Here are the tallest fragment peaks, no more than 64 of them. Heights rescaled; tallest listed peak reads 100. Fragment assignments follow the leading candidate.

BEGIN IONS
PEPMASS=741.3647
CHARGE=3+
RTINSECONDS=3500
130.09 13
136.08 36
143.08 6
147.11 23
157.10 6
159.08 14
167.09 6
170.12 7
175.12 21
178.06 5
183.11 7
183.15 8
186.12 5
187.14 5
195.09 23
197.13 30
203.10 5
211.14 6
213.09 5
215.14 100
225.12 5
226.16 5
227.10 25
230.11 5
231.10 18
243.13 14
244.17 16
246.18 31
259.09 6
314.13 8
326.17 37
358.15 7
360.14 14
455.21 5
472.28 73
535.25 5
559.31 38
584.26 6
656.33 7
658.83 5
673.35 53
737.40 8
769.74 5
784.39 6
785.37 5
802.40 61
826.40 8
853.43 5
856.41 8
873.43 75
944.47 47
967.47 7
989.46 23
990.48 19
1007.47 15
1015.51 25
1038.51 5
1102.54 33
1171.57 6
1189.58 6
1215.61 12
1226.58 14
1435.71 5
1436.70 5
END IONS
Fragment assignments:
147.11 → y1
246.18 → y2
472.28 → y4
559.31 → y5
673.35 → y6
802.40 → y7
873.43 → y8
944.47 → y9
1015.51 → y10
1102.54 → y11
1215.61 → y12
1435.71 → y14
990.48 → y19(2+)
243.13 → b2
1007.47 → b9
130.09 → y1-17
656.33 → y6-17
784.39 → y7-18
785.37 → y7-17
856.41 → y8-17
225.12 → b2-18
326.17 → b3-18
455.21 → b4-18
584.26 → b5-18
826.40 → b8-18
989.46 → b9-18
1189.58 → b11-18
215.14 → a2
143.08 → int. AA
159.08 → int. SA
186.12 → int. GK
203.10 → int. TE-28
213.09 → int. TE-18
227.10 → int. PE
230.11 → int. SAA
231.10 → int. TE
259.09 → int. EE
314.13 → int. SPE
360.14 → int. TEE
136.08 → immonium Y
1436.70 → y14+i
Peptide call: EITEEGKGYLSAAAENSPEVK - secure
Calculated monoisotopic mass: 2221.0750 Da; Matched intensity: 81%; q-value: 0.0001; Order not shown by the fragments: E1-I2, T3-K7, G8-Y9, P18-E19

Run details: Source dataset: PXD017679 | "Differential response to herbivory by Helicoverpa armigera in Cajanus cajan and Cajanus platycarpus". Taxon: Cajanus cajan. Recorded for this sample: material: leaf. Digested with trypsin. Mass spectrometer used: Q Exactive HF.